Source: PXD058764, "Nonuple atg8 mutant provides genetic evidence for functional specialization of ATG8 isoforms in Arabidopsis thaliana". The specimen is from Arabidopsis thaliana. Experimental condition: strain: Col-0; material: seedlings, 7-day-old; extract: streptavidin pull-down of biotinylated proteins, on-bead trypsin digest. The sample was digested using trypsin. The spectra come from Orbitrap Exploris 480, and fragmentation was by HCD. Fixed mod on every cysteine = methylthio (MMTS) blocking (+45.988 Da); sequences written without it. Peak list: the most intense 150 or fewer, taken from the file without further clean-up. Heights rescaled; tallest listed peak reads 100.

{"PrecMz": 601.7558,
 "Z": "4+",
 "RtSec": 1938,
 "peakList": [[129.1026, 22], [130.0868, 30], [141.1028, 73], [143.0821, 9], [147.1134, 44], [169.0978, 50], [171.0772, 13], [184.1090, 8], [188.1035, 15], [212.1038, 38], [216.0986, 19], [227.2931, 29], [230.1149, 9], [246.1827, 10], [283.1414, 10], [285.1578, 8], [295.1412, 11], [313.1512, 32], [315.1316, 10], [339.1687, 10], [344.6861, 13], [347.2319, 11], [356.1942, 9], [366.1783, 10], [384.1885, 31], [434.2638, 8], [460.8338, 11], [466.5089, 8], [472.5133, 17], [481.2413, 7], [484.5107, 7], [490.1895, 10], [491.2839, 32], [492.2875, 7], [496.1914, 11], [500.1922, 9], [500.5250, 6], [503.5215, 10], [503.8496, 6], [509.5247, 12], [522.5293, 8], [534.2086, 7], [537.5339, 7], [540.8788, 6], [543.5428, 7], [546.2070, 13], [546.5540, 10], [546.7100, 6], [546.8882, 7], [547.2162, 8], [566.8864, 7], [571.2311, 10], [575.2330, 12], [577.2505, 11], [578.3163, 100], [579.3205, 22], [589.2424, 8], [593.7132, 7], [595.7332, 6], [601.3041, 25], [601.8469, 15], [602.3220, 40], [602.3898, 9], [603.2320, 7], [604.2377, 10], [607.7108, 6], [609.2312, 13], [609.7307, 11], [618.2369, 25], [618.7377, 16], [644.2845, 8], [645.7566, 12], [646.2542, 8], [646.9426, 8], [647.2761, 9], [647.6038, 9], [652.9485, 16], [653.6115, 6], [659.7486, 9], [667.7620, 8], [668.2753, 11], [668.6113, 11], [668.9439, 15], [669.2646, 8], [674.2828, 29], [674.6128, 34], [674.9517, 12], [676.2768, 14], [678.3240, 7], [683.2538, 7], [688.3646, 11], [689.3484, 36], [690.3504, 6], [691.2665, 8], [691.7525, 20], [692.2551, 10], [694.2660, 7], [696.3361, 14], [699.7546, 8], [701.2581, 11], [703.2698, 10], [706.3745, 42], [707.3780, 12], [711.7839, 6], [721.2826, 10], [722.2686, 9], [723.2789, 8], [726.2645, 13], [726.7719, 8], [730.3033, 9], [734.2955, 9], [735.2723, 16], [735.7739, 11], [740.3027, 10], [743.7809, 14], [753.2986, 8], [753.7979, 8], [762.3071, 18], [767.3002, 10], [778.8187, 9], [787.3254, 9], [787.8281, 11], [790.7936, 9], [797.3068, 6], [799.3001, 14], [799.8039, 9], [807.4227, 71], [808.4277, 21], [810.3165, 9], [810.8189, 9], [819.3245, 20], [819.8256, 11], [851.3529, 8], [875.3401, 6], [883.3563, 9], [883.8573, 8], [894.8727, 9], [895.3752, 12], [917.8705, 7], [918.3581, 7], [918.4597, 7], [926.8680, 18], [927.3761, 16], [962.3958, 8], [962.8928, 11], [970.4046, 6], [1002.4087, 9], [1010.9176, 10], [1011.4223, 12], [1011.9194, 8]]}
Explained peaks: 129.1026 y1-H2O | 130.0868 y1-NH3 | 141.1028 a2 | 147.1134 y1 | 169.0978 b2 | 184.1090 int PN-CO | 188.1035 int NT-CO | 212.1038 int PN | 216.0986 int NT | 230.1149 int QT | 246.1827 y2 | 283.1414 b3 | 295.1412 int PNT-H2O | 313.1512 int PNT | 344.6861 y7-H2O++ | 347.2319 y3 | 356.1942 a4 | 366.1783 b4-H2O | 384.1885 b4 | 434.2638 y4 | 481.2413 b5 | 491.2839 y5 | 492.2875 y5 M+1 | 578.3163 y6 | 579.3205 y6 M+1 | 678.3240 b8-H2O | 688.3646 y7-H2O | 689.3484 y7-NH3 | 690.3504 y7-NH3 M+1 | 696.3361 b8 | 706.3745 y7 | 707.3780 y7 M+1 | 730.3033 y15-CH4SO++ | 753.2986 y15-H2O++ | 753.7979 y15-H2O++ M+1 | 762.3071 y15++ | 787.3254 y16-CH4SO++ | 787.8281 y16-CH4SO++ M+1 | 807.4227 y8 | 808.4277 y8 M+1 | 810.3165 y16-H2O++ | 810.8189 y16-H2O++ M+1 | 819.3245 y16++ | 819.8256 y16++ M+1 | 851.3529 y18-CH4SO++ | 883.3563 y18++ | 883.8573 y18++ M+1 | 894.8727 y19-CH4SO++ | 895.3752 y19-CH4SO++ M+1 | 917.8705 y19-H2O++ | 918.3581 y19-NH3++ | 918.4597 y9-NH3 | 926.8680 y19++ | 927.3761 y19++ M+1 | 962.3958 y20++ | 962.8928 y20++ M+1 | 1002.4087 y21-NH3++ | 1010.9176 y21++ | 1011.4223 y21++ M+1 | 1011.9194 y21++ M+2
Proposed sequence: APNTPASGANGDGSM[Oxidation]SQTQSGSTVK, carrying a calcium ion in place of two protons (+37.947 Da) at an undetermined site (90%)